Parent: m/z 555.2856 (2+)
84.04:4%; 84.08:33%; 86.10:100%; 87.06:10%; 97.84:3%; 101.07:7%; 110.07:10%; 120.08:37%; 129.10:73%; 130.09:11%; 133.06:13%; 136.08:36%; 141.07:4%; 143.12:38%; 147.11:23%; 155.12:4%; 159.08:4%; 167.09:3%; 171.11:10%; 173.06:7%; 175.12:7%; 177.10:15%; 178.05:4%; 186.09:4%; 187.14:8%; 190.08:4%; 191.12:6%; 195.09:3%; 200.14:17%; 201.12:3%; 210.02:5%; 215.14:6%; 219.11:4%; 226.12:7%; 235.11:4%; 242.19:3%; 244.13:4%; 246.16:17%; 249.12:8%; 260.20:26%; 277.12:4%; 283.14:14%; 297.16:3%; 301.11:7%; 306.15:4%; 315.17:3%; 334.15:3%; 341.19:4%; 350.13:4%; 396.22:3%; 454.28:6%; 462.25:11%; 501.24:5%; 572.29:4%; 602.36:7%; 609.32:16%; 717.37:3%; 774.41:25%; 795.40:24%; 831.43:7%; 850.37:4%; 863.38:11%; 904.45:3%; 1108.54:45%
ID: ADKWFSDLK
Confidence: firm
PTMs: none
Intensity explained: 47%
Peak assignments:
84.08 → imm(K-NH3)
86.10 → imm(L/I)
120.08 → imm(F)
129.10 → y1-H2O+
130.09 → y1-NH3+
147.11 → y1+
159.08 → a2+
242.19 → y2-H2O+
260.20 → y2+
297.16 → b3-H2O+
315.17 → b3+
350.13 → internal FSD
462.25 → y4+
501.24 → b4+
609.32 → y5+
795.40 → y6+
850.37 → b7+

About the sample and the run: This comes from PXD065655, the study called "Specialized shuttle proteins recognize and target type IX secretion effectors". organism=Flavobacterium johnsoniae. The sample: strain: CJ1827 (streptomycin-resistant derivative of ATCC 17061); material: cell lysate; medium: Casitone Yeast Extract (CYE); extract: anti-GFP co-immunoprecipitation after DSSO cross-linking. Digestion was done with trypsin. For these measurements the instrument was Q Exactive Plus. Where isotope peaks gave a fragment's charge, it was converted to its singly charged m/z.